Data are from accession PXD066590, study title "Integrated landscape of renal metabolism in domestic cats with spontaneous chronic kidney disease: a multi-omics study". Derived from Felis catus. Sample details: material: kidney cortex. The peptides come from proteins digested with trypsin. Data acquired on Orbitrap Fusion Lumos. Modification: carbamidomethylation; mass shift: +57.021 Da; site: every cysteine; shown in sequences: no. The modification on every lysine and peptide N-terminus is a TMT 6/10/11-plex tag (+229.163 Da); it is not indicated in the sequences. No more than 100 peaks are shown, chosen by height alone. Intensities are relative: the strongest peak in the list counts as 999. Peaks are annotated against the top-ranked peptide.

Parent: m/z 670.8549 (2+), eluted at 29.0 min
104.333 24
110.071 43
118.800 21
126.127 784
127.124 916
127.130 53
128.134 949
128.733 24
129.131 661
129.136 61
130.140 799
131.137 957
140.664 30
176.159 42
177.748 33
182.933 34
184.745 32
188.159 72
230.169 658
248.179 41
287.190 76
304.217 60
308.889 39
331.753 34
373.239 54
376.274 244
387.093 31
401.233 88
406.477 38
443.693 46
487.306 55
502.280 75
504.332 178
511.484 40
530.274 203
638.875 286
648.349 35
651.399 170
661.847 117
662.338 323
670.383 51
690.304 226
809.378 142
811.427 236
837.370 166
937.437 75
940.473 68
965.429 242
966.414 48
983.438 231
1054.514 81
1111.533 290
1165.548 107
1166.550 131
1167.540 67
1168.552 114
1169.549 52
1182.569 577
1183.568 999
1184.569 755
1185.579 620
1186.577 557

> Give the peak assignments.
376.274  y1 +K
504.332  y2 +Q
651.399  y3 +F
811.427  y4 +C
940.473  y5 +E
1054.514  y6 +N
287.190  b1 +G
401.233  b2 +N
530.274  b3 +E
690.304  b4 +C
837.370  b5 +F
965.429  b6 +Q
487.306  y2-NH3
373.239  a2
502.280  a3
809.378  a5
937.437  a6
661.847  prec-H2O++
662.338  prec-NH3++
230.169  cleaved tag
126.127  reporter ion
127.124  reporter ion
127.130  reporter ion
128.134  reporter ion
129.131  reporter ion
129.136  reporter ion
130.140  reporter ion
131.137  reporter ion

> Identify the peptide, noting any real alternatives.
GNECFQK - secure, 99%